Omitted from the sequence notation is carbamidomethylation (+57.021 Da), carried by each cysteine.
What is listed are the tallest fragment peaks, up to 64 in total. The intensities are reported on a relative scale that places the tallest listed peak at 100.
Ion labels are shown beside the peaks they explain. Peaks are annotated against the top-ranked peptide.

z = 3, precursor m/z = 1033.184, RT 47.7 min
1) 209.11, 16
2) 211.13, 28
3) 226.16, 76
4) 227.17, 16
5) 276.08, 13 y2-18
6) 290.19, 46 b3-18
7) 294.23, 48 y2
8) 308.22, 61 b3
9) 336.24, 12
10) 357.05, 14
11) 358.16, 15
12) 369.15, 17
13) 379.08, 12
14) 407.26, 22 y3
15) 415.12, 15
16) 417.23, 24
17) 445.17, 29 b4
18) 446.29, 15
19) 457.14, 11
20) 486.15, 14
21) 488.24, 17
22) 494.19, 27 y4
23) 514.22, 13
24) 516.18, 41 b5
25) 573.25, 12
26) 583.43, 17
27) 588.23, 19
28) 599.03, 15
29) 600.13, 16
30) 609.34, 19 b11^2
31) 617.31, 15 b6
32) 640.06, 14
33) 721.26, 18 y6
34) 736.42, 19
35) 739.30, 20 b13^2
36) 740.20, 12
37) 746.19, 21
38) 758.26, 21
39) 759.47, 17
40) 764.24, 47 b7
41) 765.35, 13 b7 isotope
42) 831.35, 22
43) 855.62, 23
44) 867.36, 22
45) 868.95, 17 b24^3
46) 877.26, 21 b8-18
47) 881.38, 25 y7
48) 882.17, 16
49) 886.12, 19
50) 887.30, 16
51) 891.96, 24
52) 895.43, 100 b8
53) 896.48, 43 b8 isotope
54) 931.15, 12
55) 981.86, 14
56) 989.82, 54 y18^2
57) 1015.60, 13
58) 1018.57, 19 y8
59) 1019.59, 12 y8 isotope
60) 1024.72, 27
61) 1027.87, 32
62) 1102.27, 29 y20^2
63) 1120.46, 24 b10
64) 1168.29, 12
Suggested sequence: HGLHATFMPKPLFGVNGSGMHCNLSLFK (very strong, 99%)
Modified residues: only the fixed ones | Molecular formula: C140H213N39O35S3 | Theoretical neutral mass: 3096.5248 Da | Matched intensity: 51% | Bond coverage: 15 of 27 | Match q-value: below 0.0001 | Protein: Glutamine synthetase (glnA, P12425) | Protein's organism: Bacillus subtilis | Order not fixed by the main ion series: H1-L3, P9-K10, L12-F13, G14-M20, N23-L24, F27-K28

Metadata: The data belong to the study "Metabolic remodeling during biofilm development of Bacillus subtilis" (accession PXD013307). Species of origin: Bacillus subtilis subsp. subtilis NCIB 3610 = ATCC 6051 = DSM 10. Time-resolved study of metabolic remodeling during pellicle biofilm development in Bacillus subtilis, combining metabolomics, transcriptomics and proteomics. Biofilm cells were sampled at time points from 8 to 32 hours of growth; these runs are proteomic analyses of late biofilm time points. Conditions of this sample: strain: NCIB 3610; material: pellicle biofilm cells; time: 28 h. Protease: trypsin. The fragments were produced by HCD. Fragment tolerance: 0.5 m/z.